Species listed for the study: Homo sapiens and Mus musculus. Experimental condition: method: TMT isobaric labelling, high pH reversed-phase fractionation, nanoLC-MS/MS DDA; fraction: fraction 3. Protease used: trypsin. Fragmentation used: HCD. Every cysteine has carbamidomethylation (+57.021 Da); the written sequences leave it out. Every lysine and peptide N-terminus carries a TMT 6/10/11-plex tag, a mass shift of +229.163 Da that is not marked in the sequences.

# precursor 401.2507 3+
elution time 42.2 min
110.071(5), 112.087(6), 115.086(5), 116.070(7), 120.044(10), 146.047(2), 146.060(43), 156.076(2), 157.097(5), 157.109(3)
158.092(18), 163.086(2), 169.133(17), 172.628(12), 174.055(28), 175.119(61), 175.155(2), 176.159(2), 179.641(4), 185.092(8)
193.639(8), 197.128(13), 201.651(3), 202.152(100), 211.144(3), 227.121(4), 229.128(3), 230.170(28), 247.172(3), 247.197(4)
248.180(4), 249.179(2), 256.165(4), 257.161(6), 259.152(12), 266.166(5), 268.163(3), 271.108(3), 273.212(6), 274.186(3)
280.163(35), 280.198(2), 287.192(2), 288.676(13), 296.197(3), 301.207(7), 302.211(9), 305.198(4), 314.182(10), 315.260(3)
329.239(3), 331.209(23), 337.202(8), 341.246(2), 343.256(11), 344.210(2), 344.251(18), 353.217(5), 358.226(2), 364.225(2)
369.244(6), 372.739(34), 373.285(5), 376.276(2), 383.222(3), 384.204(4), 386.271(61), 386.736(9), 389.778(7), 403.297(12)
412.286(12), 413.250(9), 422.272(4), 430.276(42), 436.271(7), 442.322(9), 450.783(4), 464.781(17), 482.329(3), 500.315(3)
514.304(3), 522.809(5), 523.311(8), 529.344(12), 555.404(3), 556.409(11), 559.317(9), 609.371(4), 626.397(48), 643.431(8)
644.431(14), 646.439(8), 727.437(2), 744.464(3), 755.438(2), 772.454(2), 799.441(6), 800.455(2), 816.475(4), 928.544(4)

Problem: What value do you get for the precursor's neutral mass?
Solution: 1200.730 Da, from (m/z − 1.00728) × 3.

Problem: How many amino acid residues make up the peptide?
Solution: 8 residues in total.

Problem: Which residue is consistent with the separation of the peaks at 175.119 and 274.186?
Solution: That is a gap of 99.067, so it matches valine (V) (residue mass 99.068).

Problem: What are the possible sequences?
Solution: RW[+3.9949]PVVGVR (strong, 90%)

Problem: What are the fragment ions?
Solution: {"y1": 175.119, "y2": 274.186, "y3": 331.209, "y4": 430.276, "y5": 529.344, "y6": 626.397, "y7": 816.475, "b1": 386.271, "b1++": 193.639, "b2++": 288.676, "b3++": 337.202, "b4++": 386.736, "b5++": 436.271, "b6++": 464.781, "y1-H2O": 157.109, "y1-NH3": 158.092, "y2-NH3": 257.161, "y3-NH3": 314.182, "y4-NH3": 413.250, "y6-NH3": 609.371, "y7-NH3": 799.441, "b2-NH3": 559.317, "b2-NH3++": 280.163, "b4-NH3": 755.438, "internal-VG": 157.097, "internal-PV-CO": 169.133, "internal-PV": 197.128, "internal-VVG": 256.165, "internal-PVV": 296.197, "internal-PVVG": 353.217, "imm(R-NH3)": 112.087, "intact tag": 230.170}